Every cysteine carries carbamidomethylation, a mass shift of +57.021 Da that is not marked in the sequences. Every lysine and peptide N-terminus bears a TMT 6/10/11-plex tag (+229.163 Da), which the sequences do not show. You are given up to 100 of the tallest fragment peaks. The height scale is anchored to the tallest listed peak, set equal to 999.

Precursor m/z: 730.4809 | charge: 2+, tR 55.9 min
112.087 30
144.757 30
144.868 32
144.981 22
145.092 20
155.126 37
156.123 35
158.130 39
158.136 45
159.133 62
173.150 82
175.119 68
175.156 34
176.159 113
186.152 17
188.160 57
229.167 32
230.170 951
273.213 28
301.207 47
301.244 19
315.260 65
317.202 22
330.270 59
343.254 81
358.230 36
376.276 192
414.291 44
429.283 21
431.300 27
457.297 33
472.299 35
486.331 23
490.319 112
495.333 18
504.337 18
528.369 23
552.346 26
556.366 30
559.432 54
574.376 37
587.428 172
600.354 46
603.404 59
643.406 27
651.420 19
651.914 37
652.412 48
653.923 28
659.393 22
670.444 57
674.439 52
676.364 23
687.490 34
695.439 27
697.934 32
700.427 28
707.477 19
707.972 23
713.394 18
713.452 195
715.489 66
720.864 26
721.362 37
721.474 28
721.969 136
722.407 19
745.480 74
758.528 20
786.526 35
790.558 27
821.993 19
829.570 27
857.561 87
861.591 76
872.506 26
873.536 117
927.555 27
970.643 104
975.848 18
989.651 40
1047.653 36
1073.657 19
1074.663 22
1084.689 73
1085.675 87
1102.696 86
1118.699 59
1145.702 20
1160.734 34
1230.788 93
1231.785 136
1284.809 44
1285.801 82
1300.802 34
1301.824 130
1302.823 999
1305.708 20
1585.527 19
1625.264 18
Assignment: KQAALNK 0.99
Chemical formula: C57[13C]12H121N14[15N]3O16 | Calculated monoisotopic mass: 1458.9491 Da | Bonds covered: 6 of 6 | Taxon: Synechococcus elongatus | Measured neutral mass: 1458.947 Da
Assignments:
230.170,whole tag
376.276,y1
429.283,b4++
490.319,y2
559.432,a1
587.428,b1
603.404,y3
674.439,y4
687.490,a2
715.489,b2
721.474,precursor-H2O++
721.969,precursor-NH3++
745.480,y5
758.528,a3
786.526,b3
829.570,a4
857.561,b4
873.536,y6
970.643,b5
1084.689,b6
1085.675,b6 M+1

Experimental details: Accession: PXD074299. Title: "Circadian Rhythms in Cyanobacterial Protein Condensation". Sample source (organism): Synechococcus elongatus PCC 7942 = FACHB-805. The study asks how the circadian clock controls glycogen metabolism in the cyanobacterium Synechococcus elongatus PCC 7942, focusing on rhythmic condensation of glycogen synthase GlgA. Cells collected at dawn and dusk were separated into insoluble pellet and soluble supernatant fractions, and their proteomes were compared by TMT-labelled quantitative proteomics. Sample conditions: strain: PCC 7942; time: dusk; extract: insoluble pellet fraction. The proteins underwent trypsin digestion. Fragmentation was carried out by HCD, with Orbitrap Fusion Lumos as the instrument.